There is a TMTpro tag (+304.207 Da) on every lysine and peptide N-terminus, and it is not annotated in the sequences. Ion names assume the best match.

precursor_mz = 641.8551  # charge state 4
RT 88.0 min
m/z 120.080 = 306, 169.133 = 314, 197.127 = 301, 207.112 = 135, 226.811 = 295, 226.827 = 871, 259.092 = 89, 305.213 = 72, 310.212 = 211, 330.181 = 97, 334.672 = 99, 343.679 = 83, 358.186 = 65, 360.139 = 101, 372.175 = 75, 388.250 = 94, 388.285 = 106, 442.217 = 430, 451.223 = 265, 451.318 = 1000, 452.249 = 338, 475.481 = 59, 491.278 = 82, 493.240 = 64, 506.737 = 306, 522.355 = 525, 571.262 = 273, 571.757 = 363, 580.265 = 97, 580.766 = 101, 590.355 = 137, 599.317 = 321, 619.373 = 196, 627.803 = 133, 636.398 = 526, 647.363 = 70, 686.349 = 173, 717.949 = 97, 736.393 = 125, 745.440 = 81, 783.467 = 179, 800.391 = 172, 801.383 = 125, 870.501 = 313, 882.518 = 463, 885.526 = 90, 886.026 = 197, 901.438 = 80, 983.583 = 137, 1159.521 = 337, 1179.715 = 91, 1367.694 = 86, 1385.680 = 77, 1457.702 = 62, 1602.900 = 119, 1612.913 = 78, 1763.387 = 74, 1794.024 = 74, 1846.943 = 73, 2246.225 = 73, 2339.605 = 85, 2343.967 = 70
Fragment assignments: 451.318 (y1+) | 522.355 (y2+) | 636.398 (y3+) | 783.467 (y4+) | 870.501 (y5+) | 983.583 (y6+) | 590.355 (y8++) | 452.249 (b1+) | 599.317 (b2+) | 686.349 (b3+) | 800.391 (b4+) | 901.438 (b5+) | 1159.521 (b7+) | 1385.680 (b9+) | 619.373 (y3-NH3+) | 736.393 (b4-CH4SO+) | 169.133 (internal PV-CO) | 197.127 (internal PV) | 259.092 (internal EE) | 310.212 (internal LPV) | 360.139 (internal TEE) | 372.175 (internal EEL) | 120.080 (imm. F) | 305.213 (whole tag)
Proposed sequence: M[+15.9949]FSNTEELLPVISFNAK [confident]
Calculated monoisotopic mass: 2563.3853 Da | Share of listed intensity explained: 50% | Bond coverage: 13 of 16 | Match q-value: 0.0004 | Stretches of unproven order: P10-V11

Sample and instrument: Proteolysis was carried out with trypsin. Measurements were performed with Orbitrap Fusion Lumos as the instrument.